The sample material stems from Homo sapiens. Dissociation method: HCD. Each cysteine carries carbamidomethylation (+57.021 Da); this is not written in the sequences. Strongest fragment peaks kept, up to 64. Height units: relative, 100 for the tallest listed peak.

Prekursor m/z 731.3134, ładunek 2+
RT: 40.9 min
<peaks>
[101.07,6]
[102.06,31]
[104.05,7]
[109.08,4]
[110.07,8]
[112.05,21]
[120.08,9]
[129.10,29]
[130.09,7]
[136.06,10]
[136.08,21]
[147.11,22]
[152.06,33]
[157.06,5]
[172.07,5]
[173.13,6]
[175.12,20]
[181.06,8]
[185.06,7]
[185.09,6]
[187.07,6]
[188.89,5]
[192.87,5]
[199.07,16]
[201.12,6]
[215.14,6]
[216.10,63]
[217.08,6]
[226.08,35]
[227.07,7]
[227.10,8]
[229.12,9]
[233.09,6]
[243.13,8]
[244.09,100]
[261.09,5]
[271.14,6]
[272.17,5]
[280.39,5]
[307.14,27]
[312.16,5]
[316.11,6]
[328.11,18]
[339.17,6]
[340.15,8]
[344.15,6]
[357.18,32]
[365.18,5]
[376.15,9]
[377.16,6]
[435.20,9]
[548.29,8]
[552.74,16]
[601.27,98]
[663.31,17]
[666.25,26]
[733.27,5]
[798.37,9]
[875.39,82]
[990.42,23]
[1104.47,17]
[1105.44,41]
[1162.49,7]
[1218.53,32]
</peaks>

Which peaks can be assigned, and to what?
  101.07 Imm-Q
  102.06 Imm-E
  129.10 y(1)-H2O
  130.09 y(1)-NH3
  147.11 y(1)
  201.12 internal LD-CO
  215.14 internal EL-CO
  216.10 a(2)
  226.08 b(2)-H2O
  227.07 b(2)-NH3
  229.12 internal LD
  243.13 internal EL
  244.09 b(2)
  307.14 y(2)
  328.11 internal DDP
  339.17 b(3)-H2O
  340.15 b(3)-NH3
  344.15 internal LDD
  357.18 b(3)
  435.20 y(3)
  548.29 y(4)
  663.31 y(5)
  875.39 y(7)
  990.42 y(8)
  1105.44 y(9)
  1218.53 y(10)

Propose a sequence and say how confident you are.
NELDDPDDLQCK
Chance of being right: 0.99
Competing matches: none found

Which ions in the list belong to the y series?
y1, y2, y3, y4, y5, y7, y8, y9 and y10.

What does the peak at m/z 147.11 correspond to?
m/z: 147.11 | Ion: y(1) | Description: the last residue (K), charge 1+